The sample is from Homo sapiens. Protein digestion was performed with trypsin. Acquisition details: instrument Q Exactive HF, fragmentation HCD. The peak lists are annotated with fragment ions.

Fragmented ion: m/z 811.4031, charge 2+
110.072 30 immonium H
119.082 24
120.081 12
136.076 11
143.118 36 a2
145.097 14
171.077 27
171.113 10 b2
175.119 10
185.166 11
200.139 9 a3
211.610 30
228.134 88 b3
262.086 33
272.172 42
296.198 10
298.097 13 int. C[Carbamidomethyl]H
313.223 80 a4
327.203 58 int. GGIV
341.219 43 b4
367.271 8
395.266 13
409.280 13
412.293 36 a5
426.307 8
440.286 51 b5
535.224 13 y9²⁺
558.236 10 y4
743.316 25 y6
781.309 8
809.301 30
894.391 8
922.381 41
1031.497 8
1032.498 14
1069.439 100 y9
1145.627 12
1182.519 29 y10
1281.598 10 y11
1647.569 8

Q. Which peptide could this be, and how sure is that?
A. LGGIVLPNDGQC[Carbamidomethyl]HLE
Match probability: 99%
Other contenders: none

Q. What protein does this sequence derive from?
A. Integrin beta-1 (ITGB1, P05556), residues 290 to 304.

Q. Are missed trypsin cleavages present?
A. None.

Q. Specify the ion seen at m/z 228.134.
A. It is b3 at m/z 228.134: the first 3 residues (LGG), charge 1+.

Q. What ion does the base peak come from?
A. m/z 1069.439 represents y9, namely the last 9 residues (PNDGQCHLE), charge 1+.